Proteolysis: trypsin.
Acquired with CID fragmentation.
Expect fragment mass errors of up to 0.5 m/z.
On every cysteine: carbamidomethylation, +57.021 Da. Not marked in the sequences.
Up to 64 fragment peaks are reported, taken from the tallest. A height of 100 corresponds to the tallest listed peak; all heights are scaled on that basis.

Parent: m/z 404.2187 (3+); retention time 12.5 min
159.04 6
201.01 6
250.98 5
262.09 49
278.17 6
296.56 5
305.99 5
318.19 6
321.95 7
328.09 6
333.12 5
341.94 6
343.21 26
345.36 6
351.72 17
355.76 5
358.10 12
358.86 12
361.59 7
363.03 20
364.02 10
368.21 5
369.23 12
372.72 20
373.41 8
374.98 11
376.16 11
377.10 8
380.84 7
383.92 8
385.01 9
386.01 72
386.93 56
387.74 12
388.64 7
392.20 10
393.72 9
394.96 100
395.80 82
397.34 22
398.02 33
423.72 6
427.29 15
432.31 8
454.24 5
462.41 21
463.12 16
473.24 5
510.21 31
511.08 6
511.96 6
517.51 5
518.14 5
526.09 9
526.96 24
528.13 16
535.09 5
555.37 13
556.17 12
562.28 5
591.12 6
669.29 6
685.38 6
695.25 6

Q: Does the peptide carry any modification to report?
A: None to report.

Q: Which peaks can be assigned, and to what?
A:
- y4, 473.24
- y6 +PD, 685.38
- y6^2, 343.21
- y9^2 +APA, 463.12
- y10^2 +Q, 526.96
- y10^3, 351.72
- y11^2 +G, 555.37
- b2 +TG, 159.04
- b4 +QA, 358.10
- y8^2 or a5, 427.29

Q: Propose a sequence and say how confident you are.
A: TGQAPAPDTKPK
Probability correct: 0.98

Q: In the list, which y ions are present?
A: y4, y6, y9, y10 and y11.

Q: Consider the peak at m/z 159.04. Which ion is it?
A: m/z 159.04: b2, the first 2 residues (TG), charge 1+.